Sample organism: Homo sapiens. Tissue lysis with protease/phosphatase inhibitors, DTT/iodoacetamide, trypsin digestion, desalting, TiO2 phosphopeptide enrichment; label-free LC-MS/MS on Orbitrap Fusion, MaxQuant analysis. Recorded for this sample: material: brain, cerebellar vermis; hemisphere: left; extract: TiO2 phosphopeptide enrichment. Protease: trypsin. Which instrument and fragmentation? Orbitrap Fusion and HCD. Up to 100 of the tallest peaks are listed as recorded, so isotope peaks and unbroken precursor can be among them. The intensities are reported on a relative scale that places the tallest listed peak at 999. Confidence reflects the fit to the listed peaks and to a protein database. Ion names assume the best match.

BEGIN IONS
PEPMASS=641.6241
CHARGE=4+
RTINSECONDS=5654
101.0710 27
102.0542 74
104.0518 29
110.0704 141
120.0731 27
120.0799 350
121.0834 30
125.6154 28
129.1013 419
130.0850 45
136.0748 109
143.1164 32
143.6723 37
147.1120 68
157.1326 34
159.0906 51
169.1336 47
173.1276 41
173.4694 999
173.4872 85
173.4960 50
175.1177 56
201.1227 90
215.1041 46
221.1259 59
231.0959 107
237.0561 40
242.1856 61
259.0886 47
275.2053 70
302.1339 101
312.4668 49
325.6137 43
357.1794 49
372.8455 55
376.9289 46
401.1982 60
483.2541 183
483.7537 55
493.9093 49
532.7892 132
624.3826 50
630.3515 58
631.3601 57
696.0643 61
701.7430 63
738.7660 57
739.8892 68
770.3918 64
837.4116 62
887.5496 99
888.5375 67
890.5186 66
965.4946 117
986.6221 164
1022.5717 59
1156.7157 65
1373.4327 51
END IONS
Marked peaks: 147.1120 y1 | 275.2053 y2 | 887.5496 y8 | 986.6221 y9 | 1156.7157 y11 | 965.4946 b9 | 483.2541 b9^2 | 532.7892 b10^2 | 739.8892 b14^2 | 129.1013 y1-18 | 130.0850 y1-17 | 302.1339 int. TEA | 401.1982 int. TEAV | 102.0542 immonium E | 110.0704 immonium H | 483.7537 b9^2 iso1
Peptide: TKVHAELADVLTEAVVDSILAIKK
Match confidence: 0.90
PTMs: none | Theoretical neutral mass: 2562.4633 Da | Error: +1.6 ppm | Protein match: T-complex protein 1 subunit zeta (CCT6A, P40227) | Residues: 158-181